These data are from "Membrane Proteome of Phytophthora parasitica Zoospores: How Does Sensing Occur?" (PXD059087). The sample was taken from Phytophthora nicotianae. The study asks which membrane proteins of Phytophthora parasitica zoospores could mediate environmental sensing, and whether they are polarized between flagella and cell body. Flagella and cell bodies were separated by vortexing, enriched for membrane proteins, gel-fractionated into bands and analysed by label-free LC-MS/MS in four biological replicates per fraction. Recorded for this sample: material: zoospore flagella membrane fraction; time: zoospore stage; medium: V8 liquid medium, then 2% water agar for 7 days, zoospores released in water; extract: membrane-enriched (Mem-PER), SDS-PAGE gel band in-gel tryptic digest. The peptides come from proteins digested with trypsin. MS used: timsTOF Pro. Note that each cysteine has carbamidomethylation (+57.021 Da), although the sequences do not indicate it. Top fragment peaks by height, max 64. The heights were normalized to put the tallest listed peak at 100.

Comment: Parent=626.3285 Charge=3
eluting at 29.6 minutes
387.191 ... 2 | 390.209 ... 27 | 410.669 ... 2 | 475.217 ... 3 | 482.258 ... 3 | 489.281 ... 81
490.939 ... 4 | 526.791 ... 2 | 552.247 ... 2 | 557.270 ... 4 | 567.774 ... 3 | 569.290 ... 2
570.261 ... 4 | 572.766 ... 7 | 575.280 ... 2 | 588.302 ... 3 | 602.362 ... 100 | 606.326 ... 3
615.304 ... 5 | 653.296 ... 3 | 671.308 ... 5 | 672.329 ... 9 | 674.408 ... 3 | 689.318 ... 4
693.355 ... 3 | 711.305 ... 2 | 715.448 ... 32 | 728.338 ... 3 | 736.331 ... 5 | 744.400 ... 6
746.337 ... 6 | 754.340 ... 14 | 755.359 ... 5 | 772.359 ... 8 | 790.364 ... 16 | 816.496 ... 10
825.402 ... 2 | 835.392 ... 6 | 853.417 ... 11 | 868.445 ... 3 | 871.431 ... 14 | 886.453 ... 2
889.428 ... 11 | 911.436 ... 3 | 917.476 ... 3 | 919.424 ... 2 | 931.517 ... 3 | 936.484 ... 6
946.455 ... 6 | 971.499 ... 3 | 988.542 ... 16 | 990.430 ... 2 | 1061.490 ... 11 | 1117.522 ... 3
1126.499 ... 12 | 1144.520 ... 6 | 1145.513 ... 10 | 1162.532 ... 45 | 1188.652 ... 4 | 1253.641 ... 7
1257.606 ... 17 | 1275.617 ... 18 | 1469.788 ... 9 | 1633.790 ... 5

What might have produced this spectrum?
1) EPYPTTTVGDTLIVSQR	near certain

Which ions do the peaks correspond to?
387.191 [GDTL internal], 390.209 [y3], 489.281 [y4], 570.261 [b5-H2O], 602.362 [y5], 671.308 [b6-H2O], 689.318 [b6], 715.448 [y6], 744.400 [y14 2+], 772.359 [b7-H2O], 790.364 [b7], 816.496 [y7], 871.431 [b8-H2O], 889.428 [b8], 931.517 [y8], 946.455 [b9], 988.542 [y9], 1061.490 [b10], 1144.520 [b11-H2O], 1162.532 [b11], 1188.652 [y11], 1257.606 [b12-H2O], 1275.617 [b12], 1469.788 [y14-H2O]

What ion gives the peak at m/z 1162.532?
The peak at m/z 1162.532 belongs to b11, i.e. the first 11 residues (EPYPTTTVGDT), charge 1+.

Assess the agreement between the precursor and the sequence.
Referenced to the computed m/z of 626.3265, the error is +3.1 ppm.

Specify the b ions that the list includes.
b6, b7, b8, b9, b10, b11 and b12.

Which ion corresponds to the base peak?
m/z 602.362: y5, the last 5 residues (IVSQR), charge 1+.